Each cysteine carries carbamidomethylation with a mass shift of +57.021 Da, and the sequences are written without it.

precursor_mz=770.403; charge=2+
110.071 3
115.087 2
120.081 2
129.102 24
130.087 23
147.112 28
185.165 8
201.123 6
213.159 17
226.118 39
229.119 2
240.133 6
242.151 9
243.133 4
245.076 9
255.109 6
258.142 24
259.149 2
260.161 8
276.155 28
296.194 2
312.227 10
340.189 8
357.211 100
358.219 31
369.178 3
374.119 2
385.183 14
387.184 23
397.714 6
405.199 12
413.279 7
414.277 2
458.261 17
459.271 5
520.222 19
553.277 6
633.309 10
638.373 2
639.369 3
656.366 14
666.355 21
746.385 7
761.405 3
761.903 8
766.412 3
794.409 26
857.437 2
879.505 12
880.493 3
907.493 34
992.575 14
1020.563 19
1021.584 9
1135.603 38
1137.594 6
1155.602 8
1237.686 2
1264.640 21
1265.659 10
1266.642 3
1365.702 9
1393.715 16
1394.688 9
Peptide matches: {"[+42.0106]-ADRPAIQLIDEEK": 0.99}
Modified residues: acetylation on the N-terminus; Molecular formula: C66H110N18O24; Share of listed intensity explained: 58%; Protein match: Protein SEY1 (SEY1, Q99287); Protein's organism: Saccharomyces cerevisiae
Peak identities:
110.071 3 n/a
115.087 2 n/a
120.081 2 n/a
129.102 24 y1-H2O
130.087 23 y1-NH3
147.112 28 y1
185.165 8 n/a
201.123 6 int. ID-CO
213.159 17 n/a
226.118 39 n/a
229.119 2 int. ID
240.133 6 n/a
242.151 9 int. IQ
243.133 4 n/a
245.076 9 int. DE
255.109 6 n/a
258.142 24 y2-H2O
259.149 2 n/a
260.161 8 n/a
276.155 28 y2
296.194 2 n/a
312.227 10 n/a
340.189 8 n/a
357.211 100 n/a
358.219 31 n/a
369.178 3 n/a
374.119 2 int. DEE
385.183 14 b3
387.184 23 y3-H2O
397.714 6 b7++
405.199 12 y3
413.279 7 n/a
414.277 2 n/a
458.261 17 n/a
459.271 5 n/a
520.222 19 y4
553.277 6 b5
633.309 10 y5
638.373 2 n/a
639.369 3 n/a
656.366 14 y11++
666.355 21 b6
746.385 7 y6
761.405 3 p-H2O++
761.903 8 p-NH3++
766.412 3 n/a
794.409 26 b7
857.437 2 y7-NH3
879.505 12 a8
880.493 3 n/a
907.493 34 b8
992.575 14 n/a
1020.563 19 b9
1021.584 9 n/a
1135.603 38 b10
1137.594 6 y10-H2O
1155.602 8 n/a
1237.686 2 n/a
1264.640 21 b11
1265.659 10 n/a
1266.642 3 n/a
1365.702 9 a12
1393.715 16 b12
1394.688 9 n/a

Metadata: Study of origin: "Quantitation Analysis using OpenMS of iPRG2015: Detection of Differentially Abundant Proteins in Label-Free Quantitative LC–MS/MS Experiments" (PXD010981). Sample: Saccharomyces cerevisiae. Sample conditions: strain: S288c (ATCC 204508); material: tryptic digest of whole cells with spiked-in protein digests; spike-in mixture: sample 1. The peptides result from digestion with trypsin. Instrument and fragmentation method: Q Exactive, HCD.